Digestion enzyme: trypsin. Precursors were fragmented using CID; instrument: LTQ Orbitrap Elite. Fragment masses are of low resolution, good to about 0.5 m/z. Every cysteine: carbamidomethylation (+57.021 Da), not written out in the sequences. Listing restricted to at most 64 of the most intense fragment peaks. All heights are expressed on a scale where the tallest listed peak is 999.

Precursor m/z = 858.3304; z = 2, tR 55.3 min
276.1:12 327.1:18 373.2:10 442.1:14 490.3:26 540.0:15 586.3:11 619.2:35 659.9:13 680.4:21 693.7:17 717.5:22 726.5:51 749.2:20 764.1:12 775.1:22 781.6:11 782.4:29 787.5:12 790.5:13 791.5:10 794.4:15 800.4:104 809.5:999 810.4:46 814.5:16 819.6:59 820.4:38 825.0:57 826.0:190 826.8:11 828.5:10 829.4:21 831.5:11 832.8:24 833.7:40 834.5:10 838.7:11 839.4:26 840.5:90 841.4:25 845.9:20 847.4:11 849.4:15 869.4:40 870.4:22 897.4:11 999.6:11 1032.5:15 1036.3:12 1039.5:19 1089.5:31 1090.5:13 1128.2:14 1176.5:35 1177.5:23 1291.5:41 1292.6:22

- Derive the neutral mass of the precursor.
  Applying (m/z − 1.00728) × 2 yields 1714.646 Da.

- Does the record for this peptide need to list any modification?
  Yes, modified as follows: phosphorylation on S1.

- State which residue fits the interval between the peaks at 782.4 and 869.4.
  A difference of 87.0 is observed; it matches serine (S), residue mass 87.0.

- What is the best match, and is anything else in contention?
  S(ph)PCDSGYSYETIEK
Estimated confidence: 0.99

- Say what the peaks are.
  276.1: y2, 327.1: b3-H3PO4, 442.1: b4-H3PO4, 490.3: y4, 619.2: y5, 726.5: y12²⁺, 749.2: b7-H3PO4, 782.4: y6, 809.5: prec-H3PO4²⁺, 869.4: y7, 870.4: y7 13C, 1089.5: y9, 1090.5: y9 13C, 1176.5: y10, 1177.5: y10 13C, 1291.5: y11, 1292.6: y11 13C

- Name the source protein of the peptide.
  Microtubule-associated protein 1B (Map1b, P14873), residues 1911 to 1924.

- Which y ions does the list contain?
  y2, y4, y5, y6, y7, y9, y10, y11 and y12.